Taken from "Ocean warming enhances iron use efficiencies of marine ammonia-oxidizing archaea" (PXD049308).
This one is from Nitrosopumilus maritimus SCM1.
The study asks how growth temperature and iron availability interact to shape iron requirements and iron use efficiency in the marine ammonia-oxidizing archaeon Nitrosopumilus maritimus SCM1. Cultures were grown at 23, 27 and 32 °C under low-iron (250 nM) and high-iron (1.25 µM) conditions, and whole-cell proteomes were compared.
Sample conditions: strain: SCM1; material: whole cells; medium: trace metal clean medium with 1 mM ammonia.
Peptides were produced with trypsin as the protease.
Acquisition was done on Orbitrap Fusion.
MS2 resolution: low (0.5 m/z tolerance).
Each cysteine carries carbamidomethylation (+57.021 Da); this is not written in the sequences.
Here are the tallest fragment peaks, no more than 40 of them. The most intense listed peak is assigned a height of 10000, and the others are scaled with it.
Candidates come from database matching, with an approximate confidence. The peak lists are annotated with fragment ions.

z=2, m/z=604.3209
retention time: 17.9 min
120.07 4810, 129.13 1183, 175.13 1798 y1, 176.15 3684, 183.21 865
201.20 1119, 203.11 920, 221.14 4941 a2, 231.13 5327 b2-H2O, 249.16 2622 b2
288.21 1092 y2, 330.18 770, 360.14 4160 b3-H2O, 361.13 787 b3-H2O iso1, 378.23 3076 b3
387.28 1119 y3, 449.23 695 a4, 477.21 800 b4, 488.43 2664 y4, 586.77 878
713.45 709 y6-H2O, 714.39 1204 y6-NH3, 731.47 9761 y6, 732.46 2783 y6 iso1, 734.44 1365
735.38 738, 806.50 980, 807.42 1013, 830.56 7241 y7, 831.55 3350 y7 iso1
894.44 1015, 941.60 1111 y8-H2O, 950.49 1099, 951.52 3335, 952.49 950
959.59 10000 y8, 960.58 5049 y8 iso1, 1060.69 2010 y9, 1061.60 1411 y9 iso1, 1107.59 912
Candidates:
1. FTEVQDTVIR 0.99
Precursor error: +2.3 ppm
Bond coverage: 8 of 9
From protein: glycine--tRNA ligase (Nmar_0063, A9A554)
Location: 229-238
Neutral mass: 1206.627 Da